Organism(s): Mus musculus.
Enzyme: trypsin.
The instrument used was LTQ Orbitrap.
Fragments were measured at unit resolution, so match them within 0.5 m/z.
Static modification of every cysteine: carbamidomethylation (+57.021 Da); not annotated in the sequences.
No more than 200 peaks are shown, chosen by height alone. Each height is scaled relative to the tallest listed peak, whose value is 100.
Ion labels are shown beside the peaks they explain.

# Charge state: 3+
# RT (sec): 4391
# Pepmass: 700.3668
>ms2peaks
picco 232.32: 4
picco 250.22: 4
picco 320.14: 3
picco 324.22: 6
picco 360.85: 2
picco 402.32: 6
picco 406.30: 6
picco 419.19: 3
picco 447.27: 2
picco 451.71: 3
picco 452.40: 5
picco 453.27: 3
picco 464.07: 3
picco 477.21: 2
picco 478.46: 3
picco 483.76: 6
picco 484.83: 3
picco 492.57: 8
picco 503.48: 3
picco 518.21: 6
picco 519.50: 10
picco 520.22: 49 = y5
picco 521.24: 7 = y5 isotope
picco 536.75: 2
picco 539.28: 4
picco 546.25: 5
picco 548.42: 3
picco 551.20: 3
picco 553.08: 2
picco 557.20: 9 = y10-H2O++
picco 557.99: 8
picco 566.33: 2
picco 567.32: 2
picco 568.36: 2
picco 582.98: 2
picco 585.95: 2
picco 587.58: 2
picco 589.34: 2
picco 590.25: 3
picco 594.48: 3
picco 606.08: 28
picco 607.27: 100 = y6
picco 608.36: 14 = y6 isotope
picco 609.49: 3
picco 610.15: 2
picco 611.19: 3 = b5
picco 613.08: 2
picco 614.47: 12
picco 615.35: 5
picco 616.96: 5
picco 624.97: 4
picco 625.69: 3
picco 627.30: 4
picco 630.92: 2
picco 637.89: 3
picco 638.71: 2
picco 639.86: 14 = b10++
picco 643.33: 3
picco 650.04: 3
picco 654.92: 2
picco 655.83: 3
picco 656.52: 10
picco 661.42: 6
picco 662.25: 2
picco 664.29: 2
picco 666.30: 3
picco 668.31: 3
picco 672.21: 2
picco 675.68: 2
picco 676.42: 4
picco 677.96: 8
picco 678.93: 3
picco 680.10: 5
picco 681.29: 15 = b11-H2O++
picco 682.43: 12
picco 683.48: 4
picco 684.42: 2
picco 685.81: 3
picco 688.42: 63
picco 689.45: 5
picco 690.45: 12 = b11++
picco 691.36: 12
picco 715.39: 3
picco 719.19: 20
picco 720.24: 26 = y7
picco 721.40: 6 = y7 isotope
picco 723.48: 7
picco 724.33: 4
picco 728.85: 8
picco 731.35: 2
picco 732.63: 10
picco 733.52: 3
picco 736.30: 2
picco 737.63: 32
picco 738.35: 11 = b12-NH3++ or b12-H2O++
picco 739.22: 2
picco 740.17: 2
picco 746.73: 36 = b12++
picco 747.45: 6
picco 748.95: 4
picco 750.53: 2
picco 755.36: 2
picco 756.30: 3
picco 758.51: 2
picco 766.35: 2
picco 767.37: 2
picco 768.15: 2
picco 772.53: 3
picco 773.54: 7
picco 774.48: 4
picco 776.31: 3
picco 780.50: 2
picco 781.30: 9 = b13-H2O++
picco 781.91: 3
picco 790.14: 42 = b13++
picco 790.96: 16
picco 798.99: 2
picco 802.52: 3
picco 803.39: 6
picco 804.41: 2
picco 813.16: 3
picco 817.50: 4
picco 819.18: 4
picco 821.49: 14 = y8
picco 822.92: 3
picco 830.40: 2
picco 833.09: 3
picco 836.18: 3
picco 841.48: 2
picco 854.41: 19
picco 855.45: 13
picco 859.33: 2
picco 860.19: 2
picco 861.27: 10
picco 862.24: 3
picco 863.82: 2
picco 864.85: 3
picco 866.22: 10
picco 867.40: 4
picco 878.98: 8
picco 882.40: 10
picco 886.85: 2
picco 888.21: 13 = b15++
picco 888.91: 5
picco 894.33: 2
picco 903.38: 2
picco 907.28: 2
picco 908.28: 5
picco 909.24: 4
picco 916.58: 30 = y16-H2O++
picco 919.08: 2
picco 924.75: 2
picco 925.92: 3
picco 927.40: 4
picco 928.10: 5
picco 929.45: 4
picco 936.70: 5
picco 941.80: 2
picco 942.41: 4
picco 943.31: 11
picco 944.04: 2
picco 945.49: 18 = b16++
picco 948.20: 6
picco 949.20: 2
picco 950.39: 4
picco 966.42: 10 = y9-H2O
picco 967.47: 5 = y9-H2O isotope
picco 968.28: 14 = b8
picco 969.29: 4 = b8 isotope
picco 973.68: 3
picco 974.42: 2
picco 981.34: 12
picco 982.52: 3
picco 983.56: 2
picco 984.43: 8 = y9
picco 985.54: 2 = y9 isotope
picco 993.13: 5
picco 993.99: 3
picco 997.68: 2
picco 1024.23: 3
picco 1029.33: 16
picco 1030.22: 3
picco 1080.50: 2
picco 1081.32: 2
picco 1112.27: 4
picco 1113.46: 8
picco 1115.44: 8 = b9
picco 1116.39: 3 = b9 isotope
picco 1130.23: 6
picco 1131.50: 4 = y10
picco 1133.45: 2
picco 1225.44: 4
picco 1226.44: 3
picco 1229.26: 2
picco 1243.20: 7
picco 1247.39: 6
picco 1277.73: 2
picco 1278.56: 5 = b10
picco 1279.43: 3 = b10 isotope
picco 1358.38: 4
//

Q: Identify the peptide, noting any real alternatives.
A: DK[Label:13C(6)]PTYDEIFYTLSPVNGK[Label:13C(6)] (0.99)

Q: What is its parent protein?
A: EH domain-containing protein 1 (Ehd1, Q9WVK4), residues 444 to 461.

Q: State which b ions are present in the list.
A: b5, b8, b9, b10, b11, b12, b13, b15 and b16.

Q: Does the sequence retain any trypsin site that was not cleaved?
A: None were missed.